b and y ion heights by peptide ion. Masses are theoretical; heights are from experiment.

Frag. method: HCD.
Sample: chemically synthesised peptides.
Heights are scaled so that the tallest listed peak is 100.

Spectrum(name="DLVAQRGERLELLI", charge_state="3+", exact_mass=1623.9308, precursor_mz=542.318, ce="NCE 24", mz_values=[132.102, 229.118, 245.186, 328.187, 527.282, 549.835, 613.864, 634.341, 649.383, 690.883, 698.917, 747.425], intensity_values=[23, 10, 4, 2, 1, 1, 2, 8, 22, 55, 48, 100], annotation=["y1", "b2", "y2", "b3", "b5", "y9^2", "y10^2", "b11^2", "y11^2", "b12^2", "y12^2", "b13^2"])

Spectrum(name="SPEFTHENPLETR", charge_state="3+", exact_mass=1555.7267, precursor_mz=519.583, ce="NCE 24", mz_values=[175.119, 185.092, 276.167, 308.177, 314.135, 350.158, 365.198, 405.209, 414.680, 429.719, 461.203, 471.701, 498.249, 518.293, 548.773, 562.251, 576.770, 615.346, 622.307, 641.291, 686.828, 691.815, 699.310, 729.389, 735.355, 828.352, 858.432, 942.395, 995.490, 1096.538], intensity_values=[2, 25, 18, 28, 10, 3, 3, 23, 9, 1, 3, 28, 12, 9, 20, 1, 2, 41, 46, 4, 100, 1, 3, 15, 21, 3, 7, 12, 1, 1], annotation=["y1", "b2", "y2", "y5^2", "b3", "b6^2", "y6^2", "y3", "b7^2", "y7^2", "b4", "b8^2", "y8^2", "y4", "y9^2", "b5", "b10^2", "y5", "y10^2", "b11^2", "y11^2", "b12^2", "b6", "y6", "y12^2", "b7", "y7", "b8", "y8", "y9"])

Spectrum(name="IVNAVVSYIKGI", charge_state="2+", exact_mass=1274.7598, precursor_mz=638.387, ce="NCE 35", mz_values=[132.102, 189.123, 213.160, 317.218, 327.203, 398.240, 430.302, 497.308, 593.366, 680.398, 779.466, 846.472, 878.535, 1063.615], intensity_values=[6, 5, 60, 100, 53, 35, 19, 9, 7, 29, 24, 8, 15, 21], annotation=["y1", "y2", "b2", "y3", "b3", "b4", "y4", "b5", "y5", "y6", "y7", "b8", "y8", "y10"])

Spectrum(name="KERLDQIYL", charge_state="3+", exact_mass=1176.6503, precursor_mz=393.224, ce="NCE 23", mz_values=[132.102, 295.165, 385.711, 442.253, 523.785, 770.416, 883.500], intensity_values=[100, 7, 19, 49, 12, 12, 11], annotation=["y1", "y2", "b6^2", "b7^2", "b8^2", "b6", "b7"])

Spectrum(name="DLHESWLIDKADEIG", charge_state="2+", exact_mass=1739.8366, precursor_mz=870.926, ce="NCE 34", mz_values=[189.123, 366.177, 495.220, 582.252, 632.325, 712.346, 747.352, 768.331, 881.415, 994.499, 1109.526], intensity_values=[8, 100, 52, 37, 16, 18, 16, 29, 51, 16, 19], annotation=["y2", "b3", "b4", "b5", "y6", "b12^2", "y7", "b6", "b7", "b8", "b9"])

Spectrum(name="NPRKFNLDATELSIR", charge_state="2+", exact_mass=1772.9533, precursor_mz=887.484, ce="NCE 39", mz_values=[175.119, 212.103, 288.203, 368.204, 375.235, 488.319, 643.828, 757.410, 781.936, 789.446, 830.462, 904.473, 985.521, 1017.557, 1131.600, 1278.669, 1286.649, 1406.764], intensity_values=[100, 13, 12, 20, 12, 43, 7, 9, 13, 91, 14, 21, 58, 19, 21, 47, 20, 34], annotation=["y1", "b2", "y2", "b3", "y3", "y4", "b11^2", "b6", "y13^2", "y7", "y14^2", "y8", "b8", "y9", "y10", "y11", "b11", "y12"])

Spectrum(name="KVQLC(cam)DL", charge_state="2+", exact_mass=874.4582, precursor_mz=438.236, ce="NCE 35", mz_values=[132.102, 228.171, 247.129, 356.229, 407.159, 469.313, 520.244, 629.344, 744.371], intensity_values=[99, 16, 68, 87, 27, 74, 5, 21, 100], annotation=["y1", "b2", "y2", "b3", "y3", "b4", "y4", "b5", "b6"])

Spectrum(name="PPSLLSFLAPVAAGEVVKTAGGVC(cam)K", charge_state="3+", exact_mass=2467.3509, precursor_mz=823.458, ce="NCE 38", mz_values=[147.113, 195.113, 282.145, 307.143, 395.229, 406.212, 410.721, 460.255, 463.233, 508.313, 509.789, 520.255, 574.311, 591.292, 595.345, 602.821, 638.340, 673.858, 692.340, 723.393, 742.413, 771.919, 807.438, 820.435, 855.497, 919.503, 926.535, 1018.571, 1023.587, 1081.615, 1122.656, 1147.614, 1193.693, 1204.635, 1264.730, 1275.673, 1346.710, 1445.778, 1450.794, 1542.831, 1613.868], intensity_values=[16, 5, 17, 64, 29, 5, 6, 2, 9, 38, 3, 28, 4, 28, 20, 5, 5, 10, 50, 5, 37, 15, 5, 40, 37, 33, 100, 12, 5, 3, 10, 6, 5, 22, 2, 14, 14, 3, 2, 8, 2], annotation=["y1", "b2", "b3", "y2", "b4", "y3", "y8^2", "y9^2", "y4", "b5", "y10^2", "y5", "y11^2", "y6", "b6", "y12^2", "y13^2", "y14^2", "y7", "y15^2", "b7", "y16^2", "y17^2", "y8", "b8", "y9", "b9", "y10", "b10", "b23^2", "b11", "y11", "b12", "y12", "b13", "y13", "y14", "y15", "b15", "y16", "y17"])

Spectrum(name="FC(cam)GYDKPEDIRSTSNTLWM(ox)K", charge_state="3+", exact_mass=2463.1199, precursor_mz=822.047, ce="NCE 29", mz_values=[147.113, 294.148, 308.106, 365.128, 480.228, 620.311, 643.218, 676.853, 734.367, 771.313, 785.354, 847.414, 911.462, 936.415, 992.957, 1050.507, 1079.018, 1083.514, 1085.997, 1112.435, 1159.514], intensity_values=[20, 28, 26, 12, 14, 6, 14, 100, 7, 8, 7, 27, 22, 13, 30, 6, 35, 5, 21, 58, 11], annotation=["y1", "y2", "b2", "b3", "y3", "y10^2", "b5", "y11^2", "y12^2", "b6", "b13^2", "y14^2", "y15^2", "b16^2", "b17^2", "y17^2", "y18^2", "y9", "b18^2", "b9", "b19^2"])

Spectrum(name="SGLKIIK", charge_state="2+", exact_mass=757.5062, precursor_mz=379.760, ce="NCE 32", mz_values=[145.061, 147.113, 251.192, 258.145, 260.197, 307.734, 336.244, 373.281, 386.240, 499.324, 501.376, 612.408, 614.460, 671.481], intensity_values=[28, 100, 3, 19, 50, 12, 35, 32, 34, 98, 48, 16, 16, 20], annotation=["b2", "y1", "y4^2", "b3", "y2", "y5^2", "y6^2", "y3", "b4", "b5", "y4", "b6", "y5", "y6"])

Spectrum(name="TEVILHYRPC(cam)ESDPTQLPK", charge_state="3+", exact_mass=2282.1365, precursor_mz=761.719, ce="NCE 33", mz_values=[147.113, 231.098, 244.166, 330.166, 342.208, 357.250, 443.250, 485.308, 506.782, 556.334, 636.300, 683.409, 693.393, 714.351, 795.883, 798.436, 800.875, 849.401, 864.412, 899.925, 920.954, 963.954, 977.496, 1012.557, 1020.496, 1027.030, 1271.594, 1600.742], intensity_values=[14, 95, 100, 65, 2, 15, 18, 2, 2, 3, 3, 29, 5, 5, 16, 1, 26, 6, 26, 5, 25, 12, 11, 3, 4, 9, 10, 4], annotation=["y1", "b2", "y2", "b3", "y6^2", "y3", "b4", "y4", "b8^2", "b5", "y11^2", "y6", "b6", "y12^2", "y13^2", "y7", "b13^2", "b14^2", "y14^2", "b15^2", "y15^2", "b16^2", "y16^2", "b8", "b17^2", "y17^2", "y11", "b13"])